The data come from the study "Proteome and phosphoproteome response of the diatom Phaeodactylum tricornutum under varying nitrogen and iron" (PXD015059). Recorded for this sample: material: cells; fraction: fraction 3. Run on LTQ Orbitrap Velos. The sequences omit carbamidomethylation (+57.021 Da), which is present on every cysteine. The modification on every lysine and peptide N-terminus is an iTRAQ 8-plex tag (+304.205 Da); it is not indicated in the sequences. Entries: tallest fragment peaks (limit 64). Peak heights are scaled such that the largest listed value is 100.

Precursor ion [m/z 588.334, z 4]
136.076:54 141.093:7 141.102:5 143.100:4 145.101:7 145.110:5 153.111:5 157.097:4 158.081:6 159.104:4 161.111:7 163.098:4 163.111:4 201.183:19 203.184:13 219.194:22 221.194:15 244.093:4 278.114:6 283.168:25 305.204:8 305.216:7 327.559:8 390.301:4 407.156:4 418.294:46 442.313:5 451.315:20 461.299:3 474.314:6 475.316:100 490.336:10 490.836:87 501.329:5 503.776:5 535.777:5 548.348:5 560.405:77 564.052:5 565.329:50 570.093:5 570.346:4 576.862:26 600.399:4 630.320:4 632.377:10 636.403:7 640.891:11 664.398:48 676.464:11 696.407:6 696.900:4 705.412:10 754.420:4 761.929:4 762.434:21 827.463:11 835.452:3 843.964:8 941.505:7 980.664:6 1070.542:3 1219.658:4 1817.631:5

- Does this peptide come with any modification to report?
  Yes - oxidation on M2.

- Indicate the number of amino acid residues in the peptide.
  Peptide length = 12 residues.

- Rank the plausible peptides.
  LM[Oxidation]VYNEQGDPKK
Confidence: 99%

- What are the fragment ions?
  451.315 is y1, 442.313 is y2^2, 980.664 is y3, 490.836 is y3^2, 327.559 is y3^3, 548.348 is y4^2, 576.862 is y5^2, 640.891 is y6^2, 705.412 is y7^2, 762.434 is y8^2, 843.964 is y9^2, 418.294 is b1, 565.329 is b2, 664.398 is b3, 827.463 is b4, 941.505 is b5, 1070.542 is b6, 632.377 is y6-NH3^2, 696.407 is y7-H2O^2, 696.900 is y7-NH3^2, 835.452 is y9-NH3^2, 501.329 is b2-CH4SO, 600.399 is b3-CH4SO, 390.301 is a1, 636.403 is a3, 244.093 is NE internal, 278.114 is YN internal, 407.156 is YNE internal, 136.076 is Imm-Y, 305.216 is whole tag